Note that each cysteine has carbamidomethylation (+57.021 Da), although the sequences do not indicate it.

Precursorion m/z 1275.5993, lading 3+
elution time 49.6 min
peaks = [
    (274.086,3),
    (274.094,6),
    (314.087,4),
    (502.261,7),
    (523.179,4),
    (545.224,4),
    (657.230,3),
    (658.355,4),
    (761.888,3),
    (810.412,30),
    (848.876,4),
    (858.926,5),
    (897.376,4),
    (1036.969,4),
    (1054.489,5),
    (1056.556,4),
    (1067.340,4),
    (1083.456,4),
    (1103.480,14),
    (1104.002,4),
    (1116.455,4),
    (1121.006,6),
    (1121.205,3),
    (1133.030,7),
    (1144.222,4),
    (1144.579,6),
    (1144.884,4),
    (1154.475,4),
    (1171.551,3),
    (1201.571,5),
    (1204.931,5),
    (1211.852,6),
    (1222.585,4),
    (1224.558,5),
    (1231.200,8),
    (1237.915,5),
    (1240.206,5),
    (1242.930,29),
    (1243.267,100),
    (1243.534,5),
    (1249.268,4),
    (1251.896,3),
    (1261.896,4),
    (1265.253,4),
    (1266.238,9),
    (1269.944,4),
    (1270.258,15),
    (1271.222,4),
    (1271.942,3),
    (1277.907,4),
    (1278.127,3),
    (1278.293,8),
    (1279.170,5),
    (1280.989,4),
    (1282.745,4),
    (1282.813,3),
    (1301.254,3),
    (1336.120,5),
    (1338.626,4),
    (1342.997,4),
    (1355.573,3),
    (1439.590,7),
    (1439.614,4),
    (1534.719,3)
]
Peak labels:
* 502.261 = y4+
* 658.355 = y6+
* 1056.556 = y10+
* 761.888 = y14++
* 810.412 = y15++
* 1104.002 = y21++
* 1103.480 = b22++
* 858.926 = y16-H2O++
* 1036.969 = b21-H2O++
* 1054.489 = b22-H3PO4++
* 1171.551 = b24-H3PO4++
* 1336.120 = b27-H3PO4++
* 1242.930 = parent-H3PO4+++
* 1269.944 = parent-NH3+++
* 1243.267 = parent-H3PO4+++ 13C
Top candidate: NISAGS(ph)LGSLLGHHHGQGAESDPHVTEPLMGGVPETR - 20%; or NIS(ph)AGSLGSLLGHHHGQGAESDPHVTEPLMGGVPETR - 15%; or NISAGSLGS(ph)LLGHHHGQGAESDPHVTEPLMGGVPETR - 15%; or NISAGSLGSLLGHHHGQGAES(ph)DPHVTEPLMGGVPETR - 10%
Localization is not certain.

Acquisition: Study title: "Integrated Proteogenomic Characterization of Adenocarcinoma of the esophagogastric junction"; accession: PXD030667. organism=Homo sapiens. Proteolysis: trypsin. MS instrument: autoflex.